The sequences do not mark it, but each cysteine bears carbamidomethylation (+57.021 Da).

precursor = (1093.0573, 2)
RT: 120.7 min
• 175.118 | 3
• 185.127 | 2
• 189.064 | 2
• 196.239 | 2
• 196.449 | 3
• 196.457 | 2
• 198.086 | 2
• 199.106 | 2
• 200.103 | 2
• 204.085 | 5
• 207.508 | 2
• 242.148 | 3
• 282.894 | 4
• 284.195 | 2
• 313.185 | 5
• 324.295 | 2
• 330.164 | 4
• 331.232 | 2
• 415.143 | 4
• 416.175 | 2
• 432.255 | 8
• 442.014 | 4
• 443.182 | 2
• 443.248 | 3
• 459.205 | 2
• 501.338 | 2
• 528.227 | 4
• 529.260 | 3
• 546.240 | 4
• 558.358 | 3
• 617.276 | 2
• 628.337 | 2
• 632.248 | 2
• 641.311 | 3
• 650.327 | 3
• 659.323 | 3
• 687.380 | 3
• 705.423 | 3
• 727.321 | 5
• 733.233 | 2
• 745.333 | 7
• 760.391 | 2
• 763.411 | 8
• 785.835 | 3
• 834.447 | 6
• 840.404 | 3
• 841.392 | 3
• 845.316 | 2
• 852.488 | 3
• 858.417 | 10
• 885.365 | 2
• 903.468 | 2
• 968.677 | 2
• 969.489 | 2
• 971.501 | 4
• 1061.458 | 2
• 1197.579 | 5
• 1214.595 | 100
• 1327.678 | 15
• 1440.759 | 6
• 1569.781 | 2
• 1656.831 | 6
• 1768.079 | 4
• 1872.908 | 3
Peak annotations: y1 = 175.118, b2 = 185.127, internal-AQ = 200.103, b3 = 313.185, internal-SEL = 330.164, internal-AQSE = 416.175, y4 = 432.255, internal-SELI = 443.248, internal-ESEL = 459.205, b5 = 529.260, b7-H2O = 727.321, b7 = 745.333, y7 = 760.391, b8-H2O = 840.404, b8-NH3 = 841.392, b8 = 858.417, b9 = 971.501, y11 = 1214.595, y12 = 1327.678, y13 = 1440.759, y15 = 1656.831, y17 = 1872.908
Best candidate: IAQSESELIPEEVVNDSGLR - firm
Chemical formula: C92H153N25O36
Mass error: +4.1 ppm
Order not shown by the fragments: I1-A2, S4-E5, S6-E7, P10-V13, V14-D16, S17-L19

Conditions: The sample was prepared from Sparus aurata. Sample details: material: skin mucus; treatment: hypoxia. Proteolytic enzyme: trypsin. The peptides were measured on Q Exactive.